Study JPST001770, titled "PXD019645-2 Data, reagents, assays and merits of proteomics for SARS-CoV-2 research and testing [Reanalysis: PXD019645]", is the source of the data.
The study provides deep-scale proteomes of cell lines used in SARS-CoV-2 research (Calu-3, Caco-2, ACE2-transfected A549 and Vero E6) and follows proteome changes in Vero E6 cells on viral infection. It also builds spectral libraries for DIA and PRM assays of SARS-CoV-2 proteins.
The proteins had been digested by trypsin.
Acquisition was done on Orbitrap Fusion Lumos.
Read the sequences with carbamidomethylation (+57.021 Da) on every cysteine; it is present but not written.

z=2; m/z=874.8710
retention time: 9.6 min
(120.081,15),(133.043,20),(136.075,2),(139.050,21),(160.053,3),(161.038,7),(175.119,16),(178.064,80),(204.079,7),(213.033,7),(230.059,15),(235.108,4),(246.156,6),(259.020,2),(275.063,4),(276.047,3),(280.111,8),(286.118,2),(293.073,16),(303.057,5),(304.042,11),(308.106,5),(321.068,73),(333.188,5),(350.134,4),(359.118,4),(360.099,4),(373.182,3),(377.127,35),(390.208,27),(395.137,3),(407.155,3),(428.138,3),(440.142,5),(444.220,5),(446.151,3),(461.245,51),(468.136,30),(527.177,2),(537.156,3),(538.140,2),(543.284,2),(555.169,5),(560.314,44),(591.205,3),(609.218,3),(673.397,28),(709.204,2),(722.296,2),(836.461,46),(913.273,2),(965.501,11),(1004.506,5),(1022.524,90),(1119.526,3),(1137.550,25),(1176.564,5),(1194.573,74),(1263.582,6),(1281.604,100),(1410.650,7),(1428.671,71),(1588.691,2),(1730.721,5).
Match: CCFSGDGEYIVAGSAR - almost certain, 99%
Modifications: only the fixed ones
Share of listed intensity explained: 82%
Cleavages seen: 15 of 15
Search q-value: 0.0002
Precursor neutral mass: 1747.727 Da
Peaks accounted for: 1281.604 -> y13 | 1022.524 -> y10 | 1194.573 -> y12 | 321.068 -> b2 | 1428.671 -> y14 | 461.245 -> y5 | 836.461 -> y8 | 560.314 -> y6 | 377.127 -> int(CFS-H2O) | 468.136 -> b3 | 673.397 -> y7 | 390.208 -> y4 | 1137.550 -> y11 | 133.043 -> a1 | 293.073 -> a2 | 175.119 -> y1 | 120.081 -> immonium F | 965.501 -> y9 | 280.111 -> int(CF-CO) | 1410.650 -> y14-H2O | 1263.582 -> y13-H2O | 246.156 -> y2 | 444.220 -> y5-NH3 | 1176.564 -> y12-H2O | 303.057 -> b2-H2O | 308.106 -> int(CF) | 333.188 -> y3 | 440.142 -> a3 | 555.169 -> b4 | 1004.506 -> y10-H2O | 359.118 -> int(GDGE) | 350.134 -> int(GEY) | 235.108 -> int(FS) | 395.137 -> int(CFS) | 537.156 -> b4-H2O | 373.182 -> y4-NH3 | 407.155 -> int(FSGD) | 709.204 -> b6-H2O | 543.284 -> y6-NH3 | 1588.691 -> y15 | 136.075 -> immonium Y | 913.273 -> b8